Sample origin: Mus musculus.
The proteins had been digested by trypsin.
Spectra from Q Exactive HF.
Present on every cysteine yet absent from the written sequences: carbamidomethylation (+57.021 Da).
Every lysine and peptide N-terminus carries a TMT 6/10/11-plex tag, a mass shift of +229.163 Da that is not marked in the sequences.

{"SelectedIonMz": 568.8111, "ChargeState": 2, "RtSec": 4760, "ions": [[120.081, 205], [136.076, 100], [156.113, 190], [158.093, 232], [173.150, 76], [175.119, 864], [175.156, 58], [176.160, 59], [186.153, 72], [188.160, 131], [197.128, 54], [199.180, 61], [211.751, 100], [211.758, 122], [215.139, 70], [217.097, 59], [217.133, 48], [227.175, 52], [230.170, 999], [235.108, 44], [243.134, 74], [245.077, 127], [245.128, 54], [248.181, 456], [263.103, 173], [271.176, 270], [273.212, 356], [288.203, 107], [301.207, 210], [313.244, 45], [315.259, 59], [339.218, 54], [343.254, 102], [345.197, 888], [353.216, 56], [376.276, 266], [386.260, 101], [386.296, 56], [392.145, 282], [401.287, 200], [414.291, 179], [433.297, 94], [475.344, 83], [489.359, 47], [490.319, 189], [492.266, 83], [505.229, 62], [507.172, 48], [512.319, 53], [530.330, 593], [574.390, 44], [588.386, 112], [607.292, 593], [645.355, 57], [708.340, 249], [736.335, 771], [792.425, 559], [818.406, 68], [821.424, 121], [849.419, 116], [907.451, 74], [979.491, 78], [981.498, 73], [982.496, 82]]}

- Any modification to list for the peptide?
  Yes. To be listed: deamidation on N1.

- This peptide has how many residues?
  Its length is 7 residues.

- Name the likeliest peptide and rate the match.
  N[Deamidated]FDEILR [99%]

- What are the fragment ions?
  120.081 → immonium F
158.093 → y(1)-NH3
175.119 → y(1)
199.180 → int(IL-CO)
215.139 → int(EI-CO)
227.175 → int(IL)
230.170 → cleaved tag
235.108 → int(FD-CO)
243.134 → int(EI)
245.077 → int(DE)
263.103 → int(FD)
271.176 → y(2)-NH3
288.203 → y(2)
345.197 → b(1)
392.145 → int(FDE)
401.287 → y(3)
492.266 → b(2)
505.229 → int(FDEI)
512.319 → y(4)-H2O
530.330 → y(4)
607.292 → b(3)
645.355 → y(5)
708.340 → a(4)
736.335 → b(4)
792.425 → y(6)
821.424 → a(5)
849.419 → b(5)

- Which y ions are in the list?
  y1, y2, y3, y4, y5 and y6.